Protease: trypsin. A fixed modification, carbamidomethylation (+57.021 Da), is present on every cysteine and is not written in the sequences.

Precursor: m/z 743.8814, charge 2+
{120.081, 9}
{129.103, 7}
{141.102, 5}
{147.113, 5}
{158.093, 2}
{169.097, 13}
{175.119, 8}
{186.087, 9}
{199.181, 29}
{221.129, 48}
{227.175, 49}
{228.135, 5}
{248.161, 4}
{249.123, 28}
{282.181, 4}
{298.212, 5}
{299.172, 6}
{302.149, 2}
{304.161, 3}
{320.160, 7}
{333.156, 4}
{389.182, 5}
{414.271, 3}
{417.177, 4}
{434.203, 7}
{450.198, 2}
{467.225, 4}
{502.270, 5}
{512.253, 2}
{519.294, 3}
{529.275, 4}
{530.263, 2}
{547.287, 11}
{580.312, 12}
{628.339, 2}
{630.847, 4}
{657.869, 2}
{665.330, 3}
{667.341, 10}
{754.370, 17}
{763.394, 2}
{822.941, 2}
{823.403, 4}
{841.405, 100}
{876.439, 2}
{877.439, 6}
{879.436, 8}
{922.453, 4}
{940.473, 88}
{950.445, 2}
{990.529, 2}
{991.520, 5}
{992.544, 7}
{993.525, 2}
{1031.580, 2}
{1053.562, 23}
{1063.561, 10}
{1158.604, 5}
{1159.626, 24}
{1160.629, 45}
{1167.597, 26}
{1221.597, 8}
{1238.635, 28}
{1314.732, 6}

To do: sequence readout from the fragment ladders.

Precursor record: m/z 743.8814 | charge 2+ | neutral mass 1485.748 Da.

Reading from the C-terminal end, the y series starts at water plus a proton (19.018):
y1 175.119: +156.101 = R
y2 304.161: +129.042 = E
y3 467.225: +163.064 = Y
y4 580.312: +113.087 = L/I
y5 667.341: +87.029 = S
y6 754.370: +87.029 = S
y7 841.405: +87.035 = S
y8 940.473: +99.068 = V
y9 1053.562: +113.089 = L/I
y10 1167.597: +114.035 = N
y11 1238.635: +71.038 = A
Last y -> MH+ (whole peptide): 248.12 = a gap, perhaps F + T

b series, N-terminal end first, starting from the mass of a proton (1.007):
b2 249.123: +248.116 = a gap, perhaps F + T
b3 320.160: +71.037 = A
b4 434.203: +114.043 = N
b5 547.287: +113.084 = L/I

These steps get as far as [248.116]ANLVSSSLYER, leaving the gaps open. L is written for L/I.

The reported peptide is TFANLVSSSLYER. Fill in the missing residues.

Gap 248.116 -> TF (248.116)
Calculated mass 1485.746 Da; observed 1485.748 Da.

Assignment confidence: 99%
Matched peaks: {"120.081": "Imm-F", "158.093": "y(1)-NH3", "175.119": "y(1)", "186.087": "internal-AN", "221.129": "a(2)", "228.135": "internal-NL", "249.123": "b(2)", "299.172": "internal-ANL", "302.149": "b(3)-H2O", "304.161": "y(2)", "320.160": "b(3)", "333.156": "internal-FAN", "417.177": "b(4)-NH3", "434.203": "b(4)", "450.198": "y(3)-NH3", "467.225": "y(3)", "519.294": "a(5)", "529.275": "b(5)-H2O", "530.263": "b(5)-NH3", "547.287": "b(5)", "580.312": "y(4)", "628.339": "b(6)-H2O", "667.341": "y(5)", "754.370": "y(6)", "841.405": "y(7)", "940.473": "y(8)", "1053.562": "y(9)", "1167.597": "y(10)", "1238.635": "y(11)"}